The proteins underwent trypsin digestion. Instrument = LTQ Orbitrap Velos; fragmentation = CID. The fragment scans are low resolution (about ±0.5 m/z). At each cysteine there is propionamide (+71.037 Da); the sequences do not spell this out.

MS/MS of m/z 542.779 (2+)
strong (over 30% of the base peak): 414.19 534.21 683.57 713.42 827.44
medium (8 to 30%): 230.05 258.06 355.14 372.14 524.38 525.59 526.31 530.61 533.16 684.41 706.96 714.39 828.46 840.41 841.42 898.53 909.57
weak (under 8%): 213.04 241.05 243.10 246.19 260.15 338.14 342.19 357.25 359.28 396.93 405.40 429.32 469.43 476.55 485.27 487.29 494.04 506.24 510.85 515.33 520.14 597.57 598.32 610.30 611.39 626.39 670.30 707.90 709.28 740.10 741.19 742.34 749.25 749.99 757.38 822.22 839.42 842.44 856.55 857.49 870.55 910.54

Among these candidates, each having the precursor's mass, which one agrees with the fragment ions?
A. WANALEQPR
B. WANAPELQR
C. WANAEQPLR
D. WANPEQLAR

D, that is, WANPEQLAR.

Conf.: 99%
Identified fragments: 230.05 a2; 246.19 y2; 258.06 b2; 342.19 y3-NH3; 355.14 b3-NH3; 357.25 y6²⁺; 359.28 y3; 372.14 b3; 414.19 y7²⁺; 487.29 y4; 534.21 parent-H2O²⁺; 709.28 b6-NH3; 713.42 y6; 714.39 y6 13C; 827.44 y7; 828.46 y7 13C; 839.42 b7; 898.53 y8